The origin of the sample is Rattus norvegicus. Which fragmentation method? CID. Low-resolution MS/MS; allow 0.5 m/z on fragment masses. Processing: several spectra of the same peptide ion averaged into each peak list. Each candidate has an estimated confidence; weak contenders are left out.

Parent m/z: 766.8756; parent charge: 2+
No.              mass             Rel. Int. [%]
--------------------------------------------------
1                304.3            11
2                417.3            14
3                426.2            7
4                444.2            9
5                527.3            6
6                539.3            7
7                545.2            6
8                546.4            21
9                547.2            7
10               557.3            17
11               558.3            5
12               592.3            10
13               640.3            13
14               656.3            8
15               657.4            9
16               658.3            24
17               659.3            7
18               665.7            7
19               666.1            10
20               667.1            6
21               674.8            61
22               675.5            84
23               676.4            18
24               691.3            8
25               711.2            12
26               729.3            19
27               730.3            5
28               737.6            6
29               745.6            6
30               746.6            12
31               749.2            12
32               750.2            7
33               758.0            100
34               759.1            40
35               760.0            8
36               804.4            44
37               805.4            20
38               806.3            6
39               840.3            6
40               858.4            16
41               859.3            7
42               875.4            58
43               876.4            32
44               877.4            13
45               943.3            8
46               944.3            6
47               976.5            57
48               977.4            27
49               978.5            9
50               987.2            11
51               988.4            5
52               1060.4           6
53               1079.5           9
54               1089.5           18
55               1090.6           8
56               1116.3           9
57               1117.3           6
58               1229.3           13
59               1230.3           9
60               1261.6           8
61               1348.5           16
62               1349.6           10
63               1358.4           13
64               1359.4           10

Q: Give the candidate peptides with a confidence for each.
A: AISGDLTAEEELER
Certainty: 0.99
Close rivals: none

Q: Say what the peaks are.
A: 304.3 y2 | 417.3 y3 | 426.2 b5-H2O | 444.2 b5 | 539.3 b6-H2O | 545.2 y9++ | 546.4 y4 | 557.3 b6 | 558.3 b6 isotope | 640.3 b7-H2O | 657.4 y5-H2O | 658.3 b7 | 659.3 b7 isotope | 674.8 y12++ | 675.5 y5 | 676.4 y5 isotope | 729.3 b8 | 730.3 b8 isotope | 758.0 prec-H2O++ | 804.4 y6 | 805.4 y6 isotope | 840.3 b9-H2O | 858.4 b9 | 859.3 b9 isotope | 875.4 y7 | 876.4 y7 isotope | 976.5 y8 | 977.4 y8 isotope | 987.2 b10 | 1089.5 y9 | 1090.6 y9 isotope | 1116.3 b11 | 1117.3 b11 isotope | 1261.6 y11 | 1348.5 y12 | 1349.6 y12 isotope | 1358.4 b13 | 1359.4 b13 isotope

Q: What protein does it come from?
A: Voltage-dependent L-type calcium channel subunit alpha-1S (Cacna1s, Q02485), residues 1573 to 1586.

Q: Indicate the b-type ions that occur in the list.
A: b5, b6, b7, b8, b9, b10, b11 and b13.